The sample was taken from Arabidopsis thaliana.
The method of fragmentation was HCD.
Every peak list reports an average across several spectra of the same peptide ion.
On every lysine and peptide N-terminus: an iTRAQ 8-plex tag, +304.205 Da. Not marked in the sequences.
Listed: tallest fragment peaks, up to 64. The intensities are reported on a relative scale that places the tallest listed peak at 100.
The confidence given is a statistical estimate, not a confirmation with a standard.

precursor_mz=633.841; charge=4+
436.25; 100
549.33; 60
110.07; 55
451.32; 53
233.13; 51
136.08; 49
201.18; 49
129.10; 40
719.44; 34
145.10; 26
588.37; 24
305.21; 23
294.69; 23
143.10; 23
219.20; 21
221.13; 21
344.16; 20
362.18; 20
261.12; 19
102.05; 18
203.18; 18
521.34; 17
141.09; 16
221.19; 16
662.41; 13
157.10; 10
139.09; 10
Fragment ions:
y1 +K 451.32
y2 +H 588.37
y2^2 294.69
b1 +M 436.25
b2 +L 549.33
b3 +L 662.41
b4 +G 719.44
a2 521.34
internal-GV-CO 129.10
internal-GV 157.10
internal-PY-CO 233.13
internal-PY 261.12
imm. E 102.05
imm. H 110.07
imm. Y 136.08
intact tag 305.21
Proposed sequence: MLLGVEDPYTFNPYHK
Probability correct: 0.90
Matched intensity: 71%
Backbone bonds with an ion: 6 of 15
Stretches of unproven order: V5-Y14